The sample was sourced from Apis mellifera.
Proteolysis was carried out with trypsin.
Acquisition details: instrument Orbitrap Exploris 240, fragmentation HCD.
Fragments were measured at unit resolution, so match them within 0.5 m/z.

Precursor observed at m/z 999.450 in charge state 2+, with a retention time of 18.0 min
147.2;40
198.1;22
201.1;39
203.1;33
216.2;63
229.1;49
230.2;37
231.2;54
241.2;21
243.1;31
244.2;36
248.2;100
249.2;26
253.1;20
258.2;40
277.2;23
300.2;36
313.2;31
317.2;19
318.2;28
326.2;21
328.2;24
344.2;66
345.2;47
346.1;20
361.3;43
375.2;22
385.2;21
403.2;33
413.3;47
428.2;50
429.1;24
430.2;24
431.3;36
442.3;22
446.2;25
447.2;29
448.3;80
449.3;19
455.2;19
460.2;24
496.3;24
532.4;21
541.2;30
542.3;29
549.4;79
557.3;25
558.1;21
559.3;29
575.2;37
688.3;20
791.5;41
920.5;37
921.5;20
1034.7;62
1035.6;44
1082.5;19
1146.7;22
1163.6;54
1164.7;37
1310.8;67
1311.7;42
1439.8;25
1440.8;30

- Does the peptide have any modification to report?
  No, nothing to report.

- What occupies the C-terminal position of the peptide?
  Lysine, i.e. K.

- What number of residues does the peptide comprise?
  Its length is 17 residues.

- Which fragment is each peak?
  147.2 y1, 248.2 y2, 361.3 y3, 448.3 y4, 549.4 y5, 791.5 y7, 920.5 y8, 1034.7 y9, 1163.6 y10, 1310.8 y11, 1439.8 y12, 229.1 b2, 344.2 b3, 431.3 b4, 559.3 b5, 688.3 b6, 430.2 y4-H2O, 532.4 y5-NH3, 1146.7 y10-NH3, 326.2 b3-H2O, 413.3 b4-H2O, 541.2 b5-H2O, 201.1 a2, 403.2 a4, 449.3 y4 isotope, 921.5 y8 isotope, 1035.6 y9 isotope, 1164.7 y10 isotope, 1311.7 y11 isotope

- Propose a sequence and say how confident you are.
  IDDSQEFENENQTSITK
Confidence: 0.99
Could also be: none

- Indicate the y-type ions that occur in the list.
  y1, y2, y3, y4, y5, y7, y8, y9, y10, y11 and y12.

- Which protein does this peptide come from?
  Zinc finger CCHC domain-containing protein 4 (102653759, A0A7M7LQJ1), residues 475 to 491.

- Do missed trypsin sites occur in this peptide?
  The peptide contains none.

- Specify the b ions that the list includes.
  b2, b3, b4, b5 and b6.